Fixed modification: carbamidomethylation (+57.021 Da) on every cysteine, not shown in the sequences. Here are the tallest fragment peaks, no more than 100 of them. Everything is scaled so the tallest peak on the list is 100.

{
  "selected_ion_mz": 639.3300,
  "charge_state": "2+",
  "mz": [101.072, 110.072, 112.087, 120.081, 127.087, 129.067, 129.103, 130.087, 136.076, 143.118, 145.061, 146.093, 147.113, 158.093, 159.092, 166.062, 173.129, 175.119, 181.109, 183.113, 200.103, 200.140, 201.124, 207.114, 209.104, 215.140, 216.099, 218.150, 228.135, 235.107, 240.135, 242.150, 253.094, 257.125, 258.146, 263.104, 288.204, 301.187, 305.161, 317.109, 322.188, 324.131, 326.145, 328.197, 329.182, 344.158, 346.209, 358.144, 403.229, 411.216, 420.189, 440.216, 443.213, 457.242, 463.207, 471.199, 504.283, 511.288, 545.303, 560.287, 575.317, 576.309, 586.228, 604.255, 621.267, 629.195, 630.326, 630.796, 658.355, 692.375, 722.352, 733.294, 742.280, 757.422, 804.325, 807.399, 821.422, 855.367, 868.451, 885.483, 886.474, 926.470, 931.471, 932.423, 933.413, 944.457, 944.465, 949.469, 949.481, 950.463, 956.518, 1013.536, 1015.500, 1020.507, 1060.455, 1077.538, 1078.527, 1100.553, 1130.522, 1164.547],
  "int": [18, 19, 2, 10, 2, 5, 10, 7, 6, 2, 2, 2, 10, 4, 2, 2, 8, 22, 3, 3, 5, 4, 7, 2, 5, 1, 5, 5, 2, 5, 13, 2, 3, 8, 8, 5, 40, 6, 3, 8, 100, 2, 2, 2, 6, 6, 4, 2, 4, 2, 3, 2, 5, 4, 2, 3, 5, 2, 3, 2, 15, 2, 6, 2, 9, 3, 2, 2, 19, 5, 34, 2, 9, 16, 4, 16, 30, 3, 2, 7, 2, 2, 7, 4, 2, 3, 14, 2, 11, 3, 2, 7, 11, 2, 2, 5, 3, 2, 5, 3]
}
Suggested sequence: LSGAQVM[+15.9949]ATDLR (secure)
Elemental formula: C52H92N16O19S | Monoisotopic mass: 1276.6445 Da | Matched intensity: 46% | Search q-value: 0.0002 | Measured neutral mass: 1276.645 Da | Residues whose order the peaks leave open: L1-S2
Fragment annotation:
101.07  Imm-Q
112.09  Imm-R-NH3
158.09  y1-NH3
173.13  a2
175.12  y1
183.11  b2-H2O
201.12  b2
216.10  int SGA
240.14  b3-H2O
257.13  int GAQ
258.15  b3
288.20  y2
301.19  a4
329.18  b4
344.16  int SGAQ
403.23  y3
411.22  y7^2+
440.22  b5-NH3
457.24  b5
504.28  y4
575.32  y5
630.33  precursor-H2O^2+
658.36  y6-CH4SO
722.35  y6
757.42  y7-CH4SO
821.42  y7
885.48  y8-CH4SO
931.47  y8-H2O
949.48  y8
956.52  y9-CH4SO
1013.54  y10-CH4SO
1077.54  y10

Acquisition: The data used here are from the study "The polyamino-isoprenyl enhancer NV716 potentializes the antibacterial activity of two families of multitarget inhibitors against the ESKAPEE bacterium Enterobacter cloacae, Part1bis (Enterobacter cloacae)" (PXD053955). The sample was taken from Enterobacter cloacae. The sample: strain: ATCC 23355; material: cell lysate; extract: streptavidin enrichment of click-labelled proteins. The digestion used trypsin. Acquisition instrument: Q Exactive Plus. Fragment peaks have been charge-reduced to 1+ wherever their charge could be determined.